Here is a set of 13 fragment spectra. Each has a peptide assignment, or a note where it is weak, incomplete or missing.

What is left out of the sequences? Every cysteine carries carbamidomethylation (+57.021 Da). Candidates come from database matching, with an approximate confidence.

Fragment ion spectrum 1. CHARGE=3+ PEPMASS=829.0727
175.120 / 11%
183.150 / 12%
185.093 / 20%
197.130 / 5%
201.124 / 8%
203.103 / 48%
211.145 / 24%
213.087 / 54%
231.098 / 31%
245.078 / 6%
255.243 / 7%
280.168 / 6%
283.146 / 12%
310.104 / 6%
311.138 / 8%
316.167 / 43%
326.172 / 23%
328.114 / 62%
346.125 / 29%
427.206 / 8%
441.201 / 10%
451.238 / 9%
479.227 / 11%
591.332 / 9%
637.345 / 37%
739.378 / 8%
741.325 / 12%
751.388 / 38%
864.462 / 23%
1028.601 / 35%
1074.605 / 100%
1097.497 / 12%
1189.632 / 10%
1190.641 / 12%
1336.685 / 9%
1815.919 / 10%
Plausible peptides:
#1 TEDPDLPAFYFDPLINPIS[+27.9949]HR (85%)
PTMs: formylation on S19
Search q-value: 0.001
From protein: Pre-mRNA-processing-splicing factor 8 (PRPF8, Q6P2Q9)
Order not fixed by the main ion series: T1-E2, P4-F11, P13-L14, P17-I18, S19-H20
Peak identities: 1074.605 = y9, 328.114 = b3-H2O, 213.087 = b2-H2O, 203.103 = a2, 316.167 = PAF internal, 751.388 = y6, 637.345 = y5, 231.098 = b2, 346.125 = b3, 211.145 = LP internal, 326.172 = PDL internal, 864.462 = y7, 1190.641 = y10 13C, 283.146 = FY-CO internal, 183.150 = LP-CO internal, 741.325 = PAFYFD internal, 175.120 = y1, 479.227 = PAFY internal, 1189.632 = y10, 441.201 = DPDL internal, 427.206 = y3, 311.138 = FY internal, 245.078 = ED internal

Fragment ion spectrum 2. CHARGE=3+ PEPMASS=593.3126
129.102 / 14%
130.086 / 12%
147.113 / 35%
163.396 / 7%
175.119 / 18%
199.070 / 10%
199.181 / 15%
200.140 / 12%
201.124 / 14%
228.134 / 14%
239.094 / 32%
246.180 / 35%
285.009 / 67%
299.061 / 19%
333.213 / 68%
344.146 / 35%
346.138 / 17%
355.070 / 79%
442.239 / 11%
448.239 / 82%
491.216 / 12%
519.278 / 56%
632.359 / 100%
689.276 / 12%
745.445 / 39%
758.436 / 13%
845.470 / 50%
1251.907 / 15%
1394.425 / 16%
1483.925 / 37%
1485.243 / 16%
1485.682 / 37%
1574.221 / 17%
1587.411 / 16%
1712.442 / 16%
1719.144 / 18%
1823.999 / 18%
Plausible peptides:
#1 ESFLDDVNLILAN[+0.9840]SVK (90%)
PTMs: deamidation on N13
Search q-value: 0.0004
Order not fixed by the main ion series: E1-L9
Peak identities: 632.359 = y6, 448.239 = y4, 333.213 = y3, 519.278 = y5, 745.445 = y7, 147.113 = y1, 246.180 = y2, 344.146 = LDD internal, 346.138 = b3-H2O, 228.134 = NL internal, 129.102 = y1-H2O, 130.086 = y1-NH3, 689.276 = b6-H2O, 200.140 = NL-CO internal, 491.216 = FLDD internal, 199.070 = b2-H2O

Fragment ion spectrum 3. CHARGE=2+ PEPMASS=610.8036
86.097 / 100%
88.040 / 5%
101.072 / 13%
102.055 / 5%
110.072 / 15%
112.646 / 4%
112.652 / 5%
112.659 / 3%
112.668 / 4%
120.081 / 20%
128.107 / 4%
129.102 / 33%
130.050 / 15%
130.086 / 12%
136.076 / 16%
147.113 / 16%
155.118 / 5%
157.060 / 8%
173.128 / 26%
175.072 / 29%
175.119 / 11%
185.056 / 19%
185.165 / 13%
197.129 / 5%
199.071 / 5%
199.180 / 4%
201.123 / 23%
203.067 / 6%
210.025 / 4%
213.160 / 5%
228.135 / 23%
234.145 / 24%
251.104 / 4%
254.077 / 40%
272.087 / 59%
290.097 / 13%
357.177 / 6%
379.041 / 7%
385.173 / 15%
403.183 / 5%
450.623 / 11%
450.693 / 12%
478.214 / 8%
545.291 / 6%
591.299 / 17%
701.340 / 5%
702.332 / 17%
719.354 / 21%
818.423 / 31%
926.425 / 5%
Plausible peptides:
#1 DSSLVQLS[+27.9949]ESK (85%)
PTMs: formylation on S8
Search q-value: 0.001
From protein: Calcium-binding and coiled-coil domain-containing protein 1 (CALCOCO1, Q9P1Z2)
Order not fixed by the main ion series: D1-S2, S8-E9
Peak identities: 86.097 = imm. L/I, 272.087 = b3-H2O, 129.102 = y1-H2O, 818.423 = y7, 175.072 = a2, 173.128 = SL-CO internal, 234.145 = y2, 228.135 = VQ internal, 201.123 = SL internal, 719.354 = y6, 185.056 = b2-H2O, 702.332 = y6-NH3, 591.299 = y5, 147.113 = y1, 385.173 = b4-H2O, 290.097 = b3, 185.165 = LV-CO internal, 101.072 = imm. Q, 130.086 = y1-NH3, 478.214 = y4, 203.067 = b2, 357.177 = QLS[+27.9949] internal, 88.040 = a1, 213.160 = LV internal, 403.183 = b4, 102.055 = imm. E

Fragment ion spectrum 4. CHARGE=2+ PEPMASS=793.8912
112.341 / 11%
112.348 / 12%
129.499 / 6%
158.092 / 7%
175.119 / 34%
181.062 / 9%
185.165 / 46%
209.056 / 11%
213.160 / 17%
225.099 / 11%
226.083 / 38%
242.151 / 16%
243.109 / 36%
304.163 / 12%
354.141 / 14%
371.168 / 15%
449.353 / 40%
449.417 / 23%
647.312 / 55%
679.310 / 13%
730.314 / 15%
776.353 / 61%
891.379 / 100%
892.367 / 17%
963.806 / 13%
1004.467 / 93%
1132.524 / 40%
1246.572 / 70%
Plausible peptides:
#1 VLQNQLDESQQER (99%)
PTMs: none
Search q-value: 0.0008
From protein: Calcium-binding and coiled-coil domain-containing protein 1 (CALCOCO1, Q9P1Z2)
Order not fixed by the main ion series: V1-L2, S9-Q11
Peak identities: 891.379 = y7, 1004.467 = y8, 1246.572 = y10, 776.353 = y6, 647.312 = y5, 185.165 = a2, 1132.524 = y9, 243.109 = QN internal, 175.119 = y1, 213.160 = b2, 242.151 = LQ internal, 371.168 = QNQ internal, 679.310 = y11-NH3++, 304.163 = y2, 158.092 = y1-NH3

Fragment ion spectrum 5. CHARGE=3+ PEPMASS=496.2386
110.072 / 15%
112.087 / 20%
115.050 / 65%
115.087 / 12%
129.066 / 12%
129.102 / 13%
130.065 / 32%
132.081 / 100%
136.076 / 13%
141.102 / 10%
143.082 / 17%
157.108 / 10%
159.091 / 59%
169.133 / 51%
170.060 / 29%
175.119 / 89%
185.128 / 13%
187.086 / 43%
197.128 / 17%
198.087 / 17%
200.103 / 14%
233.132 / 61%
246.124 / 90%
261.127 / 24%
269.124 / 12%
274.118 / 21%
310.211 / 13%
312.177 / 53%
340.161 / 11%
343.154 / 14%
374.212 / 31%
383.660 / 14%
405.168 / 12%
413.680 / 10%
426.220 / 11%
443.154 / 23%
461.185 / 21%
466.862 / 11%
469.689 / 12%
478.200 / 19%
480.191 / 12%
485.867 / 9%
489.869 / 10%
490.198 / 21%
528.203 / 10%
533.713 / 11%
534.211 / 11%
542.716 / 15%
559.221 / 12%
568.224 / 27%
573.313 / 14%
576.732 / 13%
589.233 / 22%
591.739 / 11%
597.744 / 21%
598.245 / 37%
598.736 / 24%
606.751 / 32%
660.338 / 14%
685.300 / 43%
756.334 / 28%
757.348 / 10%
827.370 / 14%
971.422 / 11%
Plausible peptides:
#1 M[+15.9949]LLAAGSAASGN[+0.9840]NHR (80%)
#2 M[+15.9949]LLAAGSAASGNN[+0.9840]HR (15%)
These differ only in where the modification sits.
From protein: Transcription initiation factor TFIID subunit 1 (TAF1, P21675)
Peak identities, taking the likeliest candidate: 175.119 = y1, 233.132 = a2, 312.177 = y2, 685.300 = y6, 374.212 = b3, 756.334 = y7, 261.127 = b2, 112.087 = imm. R-NH3, 197.128 = b2-CH4SO, 110.072 = imm. H, 343.154 = y6++, 200.103 = AAG internal, 660.338 = b7, 573.313 = b6, 827.370 = y8, 310.211 = b3-CH4SO, 426.220 = y3, 971.422 = y10, 157.108 = y1-H2O

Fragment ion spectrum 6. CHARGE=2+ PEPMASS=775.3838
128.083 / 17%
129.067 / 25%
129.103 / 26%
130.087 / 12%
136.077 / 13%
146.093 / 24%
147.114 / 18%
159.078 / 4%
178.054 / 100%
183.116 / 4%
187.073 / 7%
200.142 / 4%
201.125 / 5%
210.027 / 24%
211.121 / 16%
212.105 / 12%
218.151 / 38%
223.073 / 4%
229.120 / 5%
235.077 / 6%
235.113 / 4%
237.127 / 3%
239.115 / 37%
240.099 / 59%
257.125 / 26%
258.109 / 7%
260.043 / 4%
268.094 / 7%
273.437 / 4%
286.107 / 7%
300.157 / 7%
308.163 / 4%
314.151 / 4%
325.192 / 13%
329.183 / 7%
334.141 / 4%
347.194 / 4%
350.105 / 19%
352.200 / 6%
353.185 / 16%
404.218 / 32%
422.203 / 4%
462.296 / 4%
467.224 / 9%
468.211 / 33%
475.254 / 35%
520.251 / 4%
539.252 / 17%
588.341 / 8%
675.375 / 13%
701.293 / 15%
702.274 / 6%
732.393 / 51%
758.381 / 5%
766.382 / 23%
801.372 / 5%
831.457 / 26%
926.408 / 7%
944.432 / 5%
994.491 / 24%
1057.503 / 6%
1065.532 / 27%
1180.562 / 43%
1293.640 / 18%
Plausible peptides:
#1 QQIDAM[+31.9898]VGSLAGEAK (90%)
PTMs: dioxidation on M6
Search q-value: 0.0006
From protein: Transcription initiation factor TFIID subunit 5 (TAF5, Q15542)
Order not fixed by the main ion series: none
Peak identities: 240.099 = b2-NH3, 732.393 = y8, 1180.562 = y12, 218.151 = y2, 239.115 = b2-H2O, 475.254 = y5, 468.211 = b4-NH3, 404.218 = y4, 1065.532 = y11, 831.457 = y9, 257.125 = b2, 129.103 = y1-H2O, 129.067 = AG internal, 994.491 = y10, 766.382 = precursor-H2O++, 350.105 = DAM[+31.9898] internal, 1293.640 = y13, 147.114 = y1, 539.252 = b5-NH3, 353.185 = b3-NH3, 701.293 = b6-H2O, 675.375 = y7, 130.087 = y1-NH3, 467.224 = b4-H2O, 588.341 = y6, 329.183 = y3-H2O, 187.073 = DA internal, 300.157 = IDA internal, 258.109 = AGE internal, 702.274 = b6-NH3, 352.200 = b3-H2O, 235.077 = AM[+31.9898] internal, 1057.503 = b10-H2O, 944.432 = b9-H2O, 201.125 = y2-NH3, 229.120 = ID internal, 200.142 = y2-H2O, 347.194 = y3, 159.078 = DA-CO internal

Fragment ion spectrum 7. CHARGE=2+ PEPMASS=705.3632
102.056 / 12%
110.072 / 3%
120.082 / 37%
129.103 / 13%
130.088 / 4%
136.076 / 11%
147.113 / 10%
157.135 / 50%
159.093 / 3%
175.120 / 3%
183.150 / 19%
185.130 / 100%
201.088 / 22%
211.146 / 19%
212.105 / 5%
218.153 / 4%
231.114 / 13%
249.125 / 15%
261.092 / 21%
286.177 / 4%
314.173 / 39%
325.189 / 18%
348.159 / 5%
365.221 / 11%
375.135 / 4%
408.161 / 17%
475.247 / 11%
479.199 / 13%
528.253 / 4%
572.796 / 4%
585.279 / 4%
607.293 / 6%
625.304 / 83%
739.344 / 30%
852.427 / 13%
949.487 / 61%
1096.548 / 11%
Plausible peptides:
#1 IAEFPLNPM[+31.9898]FAK (90%)
PTMs: dioxidation on M9
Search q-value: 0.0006
From protein: Probable ATP-dependent RNA helicase DHX35 (DHX35, Q9H5Z1)
Order not fixed by the main ion series: I1-A2
Peak identities: 185.130 = b2, 625.304 = y5, 949.487 = y8, 157.135 = a2, 314.173 = b3, 120.082 = imm. F, 739.344 = y6, 201.088 = AE internal, 261.092 = PM[+31.9898] internal, 211.146 = PL internal, 183.150 = PL-CO internal, 325.189 = PLN internal, 408.161 = PM[+31.9898]F internal, 479.199 = PM[+31.9898]FA internal, 852.427 = y7, 129.103 = y1-H2O, 102.056 = imm. E, 365.221 = y3, 475.247 = y8++, 1096.548 = y9, 147.113 = y1, 212.105 = NP internal, 348.159 = AEF internal, 375.135 = NPM[+31.9898] internal, 528.253 = y4, 286.177 = a3, 218.153 = y2, 130.088 = y1-NH3

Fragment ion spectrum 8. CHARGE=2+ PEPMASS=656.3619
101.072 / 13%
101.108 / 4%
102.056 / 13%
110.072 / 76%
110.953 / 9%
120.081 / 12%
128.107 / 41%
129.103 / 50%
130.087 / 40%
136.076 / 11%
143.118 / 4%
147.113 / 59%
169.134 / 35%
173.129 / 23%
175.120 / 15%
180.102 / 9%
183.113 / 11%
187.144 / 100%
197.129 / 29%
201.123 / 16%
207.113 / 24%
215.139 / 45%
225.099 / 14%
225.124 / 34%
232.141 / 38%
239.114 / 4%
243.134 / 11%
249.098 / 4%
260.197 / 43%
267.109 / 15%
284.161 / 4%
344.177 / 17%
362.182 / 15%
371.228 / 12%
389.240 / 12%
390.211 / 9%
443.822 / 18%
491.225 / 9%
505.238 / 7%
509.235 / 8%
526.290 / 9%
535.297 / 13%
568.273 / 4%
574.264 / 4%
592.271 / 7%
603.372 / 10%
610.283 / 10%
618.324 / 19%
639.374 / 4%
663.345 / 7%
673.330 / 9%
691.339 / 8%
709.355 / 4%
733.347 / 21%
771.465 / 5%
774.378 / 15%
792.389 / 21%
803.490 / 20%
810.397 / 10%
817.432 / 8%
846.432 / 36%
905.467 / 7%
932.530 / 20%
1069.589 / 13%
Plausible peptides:
#1 [+42.0106]-LSHETVTIELK (75%)
Peak identities: 110.072 = imm. H, 147.113 = y1, 129.103 = y1-H2O, 215.139 = a2, 260.197 = y2, 128.107 = a1, 130.087 = y1-NH3, 225.124 = b2-H2O, 173.129 = TV-CO internal, 792.389 = b7-H2O, 932.530 = y8, 803.490 = y7, 201.123 = TV internal, 362.182 = b3-H2O, 267.109 = HE internal, 225.099 = SH internal, 102.056 = imm. E, 535.297 = y9++, 1069.589 = y9, 371.228 = y3-H2O, 389.240 = y3, 243.134 = b2, 183.113 = TV-H2O internal, 810.397 = b7, 610.283 = b5, 603.372 = y5, 491.225 = b4-H2O, 526.290 = y9-H2O++, 691.339 = b6-H2O, 509.235 = b4, 592.271 = b5-H2O, 905.467 = b8-H2O, 249.098 = HE-H2O internal, 239.114 = HE-CO internal, 709.355 = b6, 101.108 = imm. K

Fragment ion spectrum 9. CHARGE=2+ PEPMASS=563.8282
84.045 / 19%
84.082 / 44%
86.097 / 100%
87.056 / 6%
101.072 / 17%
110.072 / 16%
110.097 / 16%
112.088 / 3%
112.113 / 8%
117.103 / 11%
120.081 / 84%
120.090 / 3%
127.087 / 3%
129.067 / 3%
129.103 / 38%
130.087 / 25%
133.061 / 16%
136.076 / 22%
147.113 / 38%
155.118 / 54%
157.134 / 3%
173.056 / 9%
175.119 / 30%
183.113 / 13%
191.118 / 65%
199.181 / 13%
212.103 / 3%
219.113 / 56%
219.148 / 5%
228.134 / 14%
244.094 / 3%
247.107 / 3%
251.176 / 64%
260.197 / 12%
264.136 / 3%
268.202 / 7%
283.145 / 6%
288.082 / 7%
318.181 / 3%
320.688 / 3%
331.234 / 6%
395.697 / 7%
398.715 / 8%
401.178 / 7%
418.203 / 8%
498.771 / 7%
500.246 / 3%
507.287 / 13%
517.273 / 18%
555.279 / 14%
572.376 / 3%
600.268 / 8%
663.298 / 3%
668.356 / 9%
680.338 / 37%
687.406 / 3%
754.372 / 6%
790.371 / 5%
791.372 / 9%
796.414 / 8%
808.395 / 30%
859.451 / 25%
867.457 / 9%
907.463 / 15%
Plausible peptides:
#1 [+26.0157]-LKGDDLQAIK (85%)
PTMs: an acetaldehyde adduct on the N-terminus
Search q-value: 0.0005
Order not fixed by the main ion series: L1-K2, G3-D4
Peak identities: 86.097 = imm. L/I, 251.176 = b2-NH3, 84.082 = imm. K-NH3, 147.113 = y1, 129.103 = y1-H2O, 130.087 = y1-NH3, 859.451 = y8, 84.045 = imm. Q-NH3, 101.072 = imm. Q, 555.279 = b5, 260.197 = y2, 867.457 = b8, 668.356 = b6, 796.414 = b7, 398.715 = b7++, 112.113 = a1, 288.082 = GDD internal, 268.202 = b2, 331.234 = y3, 687.406 = y6, 572.376 = y5

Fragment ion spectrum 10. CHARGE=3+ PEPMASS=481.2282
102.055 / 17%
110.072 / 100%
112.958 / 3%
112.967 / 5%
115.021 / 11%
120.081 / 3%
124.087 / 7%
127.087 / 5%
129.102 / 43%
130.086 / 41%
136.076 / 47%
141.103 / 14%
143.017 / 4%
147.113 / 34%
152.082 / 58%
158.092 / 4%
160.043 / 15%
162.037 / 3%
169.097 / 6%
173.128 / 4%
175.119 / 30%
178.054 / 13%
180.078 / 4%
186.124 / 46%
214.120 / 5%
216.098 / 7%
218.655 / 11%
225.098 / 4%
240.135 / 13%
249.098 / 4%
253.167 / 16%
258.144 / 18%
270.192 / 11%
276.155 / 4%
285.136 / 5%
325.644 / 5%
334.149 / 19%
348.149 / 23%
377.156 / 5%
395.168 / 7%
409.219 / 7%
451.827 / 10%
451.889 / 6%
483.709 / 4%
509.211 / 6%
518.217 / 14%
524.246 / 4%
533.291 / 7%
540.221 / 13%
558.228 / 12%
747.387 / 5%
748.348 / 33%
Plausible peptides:
#1 [+42.0106]-HSQYHVDGSLEK (85%)
PTMs: acetylation on the N-terminus
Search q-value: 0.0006
From protein: Serine/threonine-protein phosphatase PGAM5, mitochondrial (PGAM5, Q96HS1)
Order not fixed by the main ion series: S2-Q3, V6-D7, S9-L10
Peak identities: 110.072 = imm. H, 152.082 = a1, 136.076 = imm. Y, 129.102 = y1-H2O, 130.086 = y1-NH3, 147.113 = y1, 348.149 = b5++, 258.144 = y2-H2O, 102.055 = imm. E, 518.217 = b9-H2O++, 540.221 = b4-H2O, 558.228 = b4, 216.098 = SQ internal, 395.168 = b3, 533.291 = y5, 747.387 = y7, 377.156 = b3-H2O, 276.155 = y2, 483.709 = b8++, 249.098 = b2-H2O, 180.078 = b1

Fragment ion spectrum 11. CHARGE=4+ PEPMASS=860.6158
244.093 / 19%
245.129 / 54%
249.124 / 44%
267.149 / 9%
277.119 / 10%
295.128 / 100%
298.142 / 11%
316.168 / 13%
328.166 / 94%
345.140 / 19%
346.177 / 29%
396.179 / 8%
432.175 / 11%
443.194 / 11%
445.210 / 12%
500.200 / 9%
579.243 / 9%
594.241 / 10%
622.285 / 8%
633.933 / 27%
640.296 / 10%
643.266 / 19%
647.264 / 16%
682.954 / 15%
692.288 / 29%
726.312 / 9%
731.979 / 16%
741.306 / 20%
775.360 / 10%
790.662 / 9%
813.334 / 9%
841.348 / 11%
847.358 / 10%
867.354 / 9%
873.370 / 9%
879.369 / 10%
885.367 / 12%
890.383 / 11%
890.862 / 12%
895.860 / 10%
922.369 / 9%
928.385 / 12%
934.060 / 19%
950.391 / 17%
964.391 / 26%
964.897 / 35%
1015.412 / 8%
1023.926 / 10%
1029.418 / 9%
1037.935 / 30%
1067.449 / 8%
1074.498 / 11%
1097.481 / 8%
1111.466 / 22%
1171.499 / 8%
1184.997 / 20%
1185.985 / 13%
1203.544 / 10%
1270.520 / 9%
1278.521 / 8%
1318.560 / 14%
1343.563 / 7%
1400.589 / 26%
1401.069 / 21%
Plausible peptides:
#1 FPAESDKDALEDH[+15.9949]M[+15.9949]DGHFFFSTQDPFTFE (65%)
#2 FPAESDKDALEDHM[+15.9949]DGH[+15.9949]FFFSTQDPFTFE (5%)
These differ only in where the modification sits.
Peak identities, taking the likeliest candidate: 295.128 = y2, 328.166 = PFT-H2O internal, 245.129 = b2, 249.124 = FT internal, 964.897 = b17++ 13C, 1037.935 = b18++, 692.288 = b18+++, 346.177 = PFT internal, 964.391 = b17++, 1400.589 = b24++, 1111.466 = b19++, 1184.997 = b20++, 741.306 = b19+++, 643.266 = b17+++, 934.060 = b24+++, 244.093 = QD internal, 345.140 = TQD internal, 647.264 = b6, 1318.560 = b12, 316.168 = b3, 445.210 = b4, 432.175 = STQD internal, 1074.498 = b10, 298.142 = PAE internal, 890.383 = b8, 640.296 = y5, 775.360 = b7, 895.860 = b16++, 1203.544 = b11, 277.119 = y2-H2O, 1270.520 = b22-NH3++, 873.370 = b8-NH3, 500.200 = PAESD internal, 1029.418 = b18-NH3++, 867.354 = b15++, 622.285 = y5-H2O, 396.179 = y3, 1015.412 = b26+++

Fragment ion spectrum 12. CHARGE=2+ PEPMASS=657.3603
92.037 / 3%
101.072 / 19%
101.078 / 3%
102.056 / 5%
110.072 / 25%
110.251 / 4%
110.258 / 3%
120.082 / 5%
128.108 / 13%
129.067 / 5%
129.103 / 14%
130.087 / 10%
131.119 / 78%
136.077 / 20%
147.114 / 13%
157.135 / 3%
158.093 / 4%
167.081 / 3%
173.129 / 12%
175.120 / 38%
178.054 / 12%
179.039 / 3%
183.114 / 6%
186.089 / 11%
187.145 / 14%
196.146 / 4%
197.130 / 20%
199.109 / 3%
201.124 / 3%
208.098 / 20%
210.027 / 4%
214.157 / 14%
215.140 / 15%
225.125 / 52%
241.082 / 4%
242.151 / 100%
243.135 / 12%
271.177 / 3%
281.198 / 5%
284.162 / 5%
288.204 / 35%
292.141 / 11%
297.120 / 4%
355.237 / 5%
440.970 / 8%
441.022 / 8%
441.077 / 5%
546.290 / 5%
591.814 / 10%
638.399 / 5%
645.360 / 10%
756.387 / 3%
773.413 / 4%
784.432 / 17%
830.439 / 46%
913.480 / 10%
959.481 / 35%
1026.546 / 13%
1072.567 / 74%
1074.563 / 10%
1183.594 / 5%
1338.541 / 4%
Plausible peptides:
#1 LQLEGQVT[+27.9949]ELR (90%)
PTMs: formylation on T8
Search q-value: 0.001
From protein: Calcium-binding and coiled-coil domain-containing protein 1 (CALCOCO1, Q9P1Z2)
Order not fixed by the main ion series: L1-Q2, T8-E9
Peak identities: 242.151 = b2, 1072.567 = y9, 225.125 = b2-NH3, 830.439 = y7, 175.120 = y1, 959.481 = y8, 288.204 = y2, 101.072 = imm. Q, 215.140 = LE-CO internal, 214.157 = a2, 243.135 = LE internal, 186.089 = GQ internal, 591.814 = y10-H2O++, 645.360 = y5, 102.056 = imm. E, 355.237 = b3, 546.290 = y4, 1183.594 = y10-NH3, 158.093 = y1-NH3, 773.413 = y6, 756.387 = y6-NH3, 271.177 = y2-NH3

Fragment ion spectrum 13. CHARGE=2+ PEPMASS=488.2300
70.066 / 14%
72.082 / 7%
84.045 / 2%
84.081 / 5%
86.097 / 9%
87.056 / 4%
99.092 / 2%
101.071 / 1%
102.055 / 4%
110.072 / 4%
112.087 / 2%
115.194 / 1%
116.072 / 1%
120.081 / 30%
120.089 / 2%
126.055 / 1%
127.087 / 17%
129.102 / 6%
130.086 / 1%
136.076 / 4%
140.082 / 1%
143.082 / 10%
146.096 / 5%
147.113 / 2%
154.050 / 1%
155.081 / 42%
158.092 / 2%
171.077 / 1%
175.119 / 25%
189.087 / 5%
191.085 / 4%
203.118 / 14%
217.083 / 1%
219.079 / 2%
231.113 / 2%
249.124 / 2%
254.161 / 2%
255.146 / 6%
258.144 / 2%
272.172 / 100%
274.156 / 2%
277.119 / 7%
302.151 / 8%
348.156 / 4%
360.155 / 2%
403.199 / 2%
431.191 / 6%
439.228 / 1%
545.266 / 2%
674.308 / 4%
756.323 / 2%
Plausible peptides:
#1 [+26.0157]-AGFEASDPR (90%)
PTMs: an acetaldehyde adduct on the N-terminus
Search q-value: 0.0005
From protein: Transcription initiation factor TFIID subunit 10 (TAF10, Q12962)
Order not fixed by the main ion series: A1-G2, A5-D7
Peak identities: 272.172 = y2, 155.081 = b2, 120.081 = imm. F, 175.119 = y1, 127.087 = a2, 70.066 = imm. P, 302.151 = b3, 277.119 = FE internal, 431.191 = b4, 255.146 = y2-NH3, 674.308 = y6, 102.055 = imm. E, 348.156 = FEA internal, 112.087 = imm. R-NH3, 158.092 = y1-NH3, 274.156 = a3, 403.199 = a4, 254.161 = y2-H2O, 545.266 = y5, 84.045 = imm. E-H2O, 249.124 = FE-CO internal

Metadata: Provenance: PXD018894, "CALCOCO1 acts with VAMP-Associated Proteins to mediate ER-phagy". Taxonomy: Homo sapiens. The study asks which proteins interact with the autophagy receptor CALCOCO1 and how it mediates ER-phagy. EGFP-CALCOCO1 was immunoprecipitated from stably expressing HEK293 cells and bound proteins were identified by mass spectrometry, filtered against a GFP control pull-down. The sample: strain: Flp-In T-REx HEK293; material: cell lysate; genotype: stable expression of EGFP-CALCOCO1; treatment: bait: EGFP-CALCOCO1; extract: GFP immunoprecipitate. Digest: trypsin. Fragmentation by HCD; spectra measured on Q Exactive.